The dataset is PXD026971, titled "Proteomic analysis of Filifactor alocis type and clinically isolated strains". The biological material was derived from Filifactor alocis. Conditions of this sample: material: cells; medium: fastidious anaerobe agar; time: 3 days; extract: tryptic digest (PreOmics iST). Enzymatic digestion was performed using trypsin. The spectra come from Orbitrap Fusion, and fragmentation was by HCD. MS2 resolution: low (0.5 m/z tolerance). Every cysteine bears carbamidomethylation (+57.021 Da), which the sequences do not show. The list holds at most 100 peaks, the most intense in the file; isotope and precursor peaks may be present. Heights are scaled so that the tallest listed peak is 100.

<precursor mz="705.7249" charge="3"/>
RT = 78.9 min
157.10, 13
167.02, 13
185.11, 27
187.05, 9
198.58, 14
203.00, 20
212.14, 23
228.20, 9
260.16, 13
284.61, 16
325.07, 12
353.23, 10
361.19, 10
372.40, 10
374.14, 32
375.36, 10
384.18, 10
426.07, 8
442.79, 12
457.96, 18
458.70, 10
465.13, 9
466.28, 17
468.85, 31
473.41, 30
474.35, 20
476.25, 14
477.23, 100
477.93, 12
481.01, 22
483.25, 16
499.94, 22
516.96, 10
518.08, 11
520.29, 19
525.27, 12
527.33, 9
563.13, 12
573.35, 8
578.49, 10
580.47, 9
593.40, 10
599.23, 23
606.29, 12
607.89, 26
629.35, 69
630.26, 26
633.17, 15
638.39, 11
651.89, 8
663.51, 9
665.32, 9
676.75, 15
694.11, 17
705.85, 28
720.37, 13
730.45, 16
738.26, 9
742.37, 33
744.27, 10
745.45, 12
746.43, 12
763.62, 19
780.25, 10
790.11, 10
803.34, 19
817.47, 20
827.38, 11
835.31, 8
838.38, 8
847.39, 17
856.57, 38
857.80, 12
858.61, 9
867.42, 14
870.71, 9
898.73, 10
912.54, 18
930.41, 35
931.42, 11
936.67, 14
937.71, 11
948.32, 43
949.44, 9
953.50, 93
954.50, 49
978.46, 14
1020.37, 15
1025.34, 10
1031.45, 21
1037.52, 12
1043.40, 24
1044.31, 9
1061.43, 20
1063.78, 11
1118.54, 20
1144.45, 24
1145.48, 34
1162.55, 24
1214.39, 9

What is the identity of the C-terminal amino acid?
Residue: lysine (K).

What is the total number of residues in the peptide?
Its length is 19 residues.

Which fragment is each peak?
| m/z | ion |
|---|---|
| 260.16 | y2 +LK |
| 374.14 | y3 +N |
| 473.41 | y4 +V |
| 629.35 | y6 +GV |
| 742.37 | y7 +L |
| 856.57 | y8 +N |
| 953.50 | y9 +P |
| 477.23 | y9²⁺ |
| 827.38 | y15²⁺ |
| 185.11 | b2 +IA |
| 599.23 | b5 +NYH |
| 847.39 | b7 +FT |
| 948.32 | b8 +T |
| 1061.43 | b9 +L |
| 1162.55 | b10 +T |
| 838.38 | y8-H2O |
| 167.02 | b2-H2O |
| 930.41 | b8-H2O |
| 157.10 | a2 |
| 949.44 | b8 isotope |
| 954.50 | y9 isotope |

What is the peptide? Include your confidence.
IANYHFTTLTPNLGVVNLK (very high, 99%)